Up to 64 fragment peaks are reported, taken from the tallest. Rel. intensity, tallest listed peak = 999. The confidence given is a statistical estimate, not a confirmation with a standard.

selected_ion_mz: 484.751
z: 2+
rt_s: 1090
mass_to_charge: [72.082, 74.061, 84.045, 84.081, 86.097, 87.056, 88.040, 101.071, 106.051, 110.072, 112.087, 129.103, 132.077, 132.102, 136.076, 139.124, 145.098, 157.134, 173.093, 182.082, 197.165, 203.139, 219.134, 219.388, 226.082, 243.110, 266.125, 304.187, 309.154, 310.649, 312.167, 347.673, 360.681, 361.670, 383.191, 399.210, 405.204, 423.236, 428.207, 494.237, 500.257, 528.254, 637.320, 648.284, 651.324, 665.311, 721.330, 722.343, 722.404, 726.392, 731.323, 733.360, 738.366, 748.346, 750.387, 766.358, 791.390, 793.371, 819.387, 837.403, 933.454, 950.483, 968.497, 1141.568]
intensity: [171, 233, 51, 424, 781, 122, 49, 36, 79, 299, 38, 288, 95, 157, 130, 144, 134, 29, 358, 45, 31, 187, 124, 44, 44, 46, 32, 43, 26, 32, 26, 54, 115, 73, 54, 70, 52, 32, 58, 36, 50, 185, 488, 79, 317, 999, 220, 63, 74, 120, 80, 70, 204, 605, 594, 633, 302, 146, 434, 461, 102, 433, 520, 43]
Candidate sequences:
1. NQREHTAL (0.99)
Mods: none; Monoisotopic mass: 967.4835 Da; Cleavages seen: 6 of 7; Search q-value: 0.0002; From protein: Large ribosomal subunit protein eL33 (RPL35A, P18077); Position in protein: 20-27; Organism: Homo sapiens; Measured neutral mass: 967.487 Da; Residues the ladder does not order: N1-Q2
Peaks accounted for:
b5	665.311
L/I immonium	86.097
b6	766.358
b6-18	748.346
precursor	968.497
a5	637.320
b7	837.403
b7-18	819.387
int TA	173.093
H immonium	110.072
T immonium	74.061
a6	738.366
y2	203.139
b4	528.254
y1	132.102
int TA-28	145.098
a1	87.056
y6	726.392
b5-17	648.284
b3	399.210
E-18 immonium	84.045
a4	500.257
b2	243.110
b2-17	226.082
y3	304.187
R-17 immonium	112.087
Q immonium	101.071
y4-18	423.236

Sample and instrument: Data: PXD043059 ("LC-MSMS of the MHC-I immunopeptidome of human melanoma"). The specimen is from Homo sapiens. Recorded for this sample: extract: MHC class I immunoprecipitated peptides. Take into account that no protease digestion was applied to these peptides. Source instrument: orbitrap.